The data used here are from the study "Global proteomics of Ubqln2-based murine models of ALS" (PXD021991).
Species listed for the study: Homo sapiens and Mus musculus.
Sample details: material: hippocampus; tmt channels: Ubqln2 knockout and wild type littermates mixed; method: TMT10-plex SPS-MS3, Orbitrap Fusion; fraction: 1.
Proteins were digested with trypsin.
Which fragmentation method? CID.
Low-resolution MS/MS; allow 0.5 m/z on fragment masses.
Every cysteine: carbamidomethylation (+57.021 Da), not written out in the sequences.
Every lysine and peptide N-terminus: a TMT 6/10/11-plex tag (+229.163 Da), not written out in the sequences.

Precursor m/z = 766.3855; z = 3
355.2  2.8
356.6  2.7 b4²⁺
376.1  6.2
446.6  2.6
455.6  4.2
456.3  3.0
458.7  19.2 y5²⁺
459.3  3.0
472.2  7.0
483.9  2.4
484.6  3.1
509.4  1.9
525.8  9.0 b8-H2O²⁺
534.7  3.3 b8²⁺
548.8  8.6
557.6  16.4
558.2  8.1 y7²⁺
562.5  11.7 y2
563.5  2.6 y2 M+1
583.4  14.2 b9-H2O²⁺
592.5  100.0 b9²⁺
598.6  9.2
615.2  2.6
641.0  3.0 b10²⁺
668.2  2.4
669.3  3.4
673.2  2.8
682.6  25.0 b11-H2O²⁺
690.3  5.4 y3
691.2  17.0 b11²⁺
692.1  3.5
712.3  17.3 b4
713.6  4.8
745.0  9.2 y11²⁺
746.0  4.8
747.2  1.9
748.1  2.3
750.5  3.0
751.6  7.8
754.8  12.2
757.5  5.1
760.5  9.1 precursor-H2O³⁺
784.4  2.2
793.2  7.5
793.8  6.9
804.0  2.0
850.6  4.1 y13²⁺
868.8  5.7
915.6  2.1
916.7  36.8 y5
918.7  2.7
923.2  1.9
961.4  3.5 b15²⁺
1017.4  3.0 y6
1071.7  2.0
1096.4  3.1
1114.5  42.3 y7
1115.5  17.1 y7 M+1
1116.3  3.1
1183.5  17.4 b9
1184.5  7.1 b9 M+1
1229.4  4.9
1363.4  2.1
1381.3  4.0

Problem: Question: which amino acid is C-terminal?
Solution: K (lysine).

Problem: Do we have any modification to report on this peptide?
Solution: No, none.

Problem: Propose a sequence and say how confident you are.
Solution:
1. CAHNPTGTDPTPEQWK (confident, 99%)

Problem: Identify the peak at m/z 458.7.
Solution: m/z: 458.7 | Ion: y5²⁺ | Description: the last 5 residues (PEQWK), charge 2+

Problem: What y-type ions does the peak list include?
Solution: y2, y3, y5, y6, y7, y11 and y13.

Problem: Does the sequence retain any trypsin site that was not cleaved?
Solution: Zero missed sites.

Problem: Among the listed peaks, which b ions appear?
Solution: b4, b8, b9, b10, b11 and b15.